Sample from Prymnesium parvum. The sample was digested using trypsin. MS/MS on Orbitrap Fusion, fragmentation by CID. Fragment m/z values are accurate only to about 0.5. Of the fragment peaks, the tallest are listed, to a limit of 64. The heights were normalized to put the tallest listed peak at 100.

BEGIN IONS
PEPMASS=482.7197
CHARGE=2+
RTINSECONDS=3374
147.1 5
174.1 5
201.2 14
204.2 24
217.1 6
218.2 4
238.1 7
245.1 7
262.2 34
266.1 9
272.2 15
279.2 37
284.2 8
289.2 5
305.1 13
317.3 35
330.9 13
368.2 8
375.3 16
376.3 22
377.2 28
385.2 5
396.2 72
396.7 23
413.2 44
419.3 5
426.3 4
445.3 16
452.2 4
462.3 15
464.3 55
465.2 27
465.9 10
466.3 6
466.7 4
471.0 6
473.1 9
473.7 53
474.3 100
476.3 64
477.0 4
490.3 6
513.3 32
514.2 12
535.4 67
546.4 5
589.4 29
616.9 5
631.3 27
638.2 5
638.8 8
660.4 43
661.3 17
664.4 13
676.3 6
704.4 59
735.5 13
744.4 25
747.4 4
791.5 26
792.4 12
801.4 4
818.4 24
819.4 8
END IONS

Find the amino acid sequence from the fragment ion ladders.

The precursor m/z of 482.7197 at charge 2+ translates to a neutral mass of 963.425 Da.

y series, read from the C-terminus, starting from water plus a proton (19.018):
y1 147.1: +128.1 = K/Q
y2 218.2: +71.1 = A
y3 289.2: +71.0 = A
y4 376.3: +87.1 = S
y5 513.3: +137.0 = H
y6 660.4: +147.1 = F
y7 791.5: +131.1 = M
The last y ion falls 172.9 short of MH+, which corresponds to a gap of unknown composition

The b ladder begins at 1.007 (a proton) and is read from the N-terminus:
b ion 174.1: +173.1 = a gap of unknown composition
b ion 305.1: +131.0 = M
b ion 452.2: +147.1 = F
b ion 589.4: +137.2 = H
b ion 676.3: +86.9 = S
b ion 747.4: +71.1 = A
b ion 818.4: +71.0 = A
Remaining mass between the last b ion and MH+ - H2O: 128.0 = K/Q

Together the steps give [173.1]MFHSAA(K/Q), with each open stretch written as its mass.

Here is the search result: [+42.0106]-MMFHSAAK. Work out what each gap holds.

[+42.0106]-M accounts for the 173.1 gap (calc. 173.051).
Peptide mass: 963.431 Da (calculated).

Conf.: 0.99
Peak labels:
ion	m/z
y(1)	147.1
b(1)	174.1
y(2)-NH3	201.2
y(2)	218.2
y(3)-NH3	272.2
y(3)	289.2
b(2)	305.1
y(6)++	330.9
y(4)	376.3
y(7)++	396.2
b(3)	452.2
precursor-H2O++	473.7
y(5)	513.3
y(5) M+1	514.2
b(4)	589.4
y(6)	660.4
y(6) M+1	661.3
b(5)	676.3
b(6)	747.4
y(7)	791.5
y(7) M+1	792.4
b(7)	818.4
b(7) M+1	819.4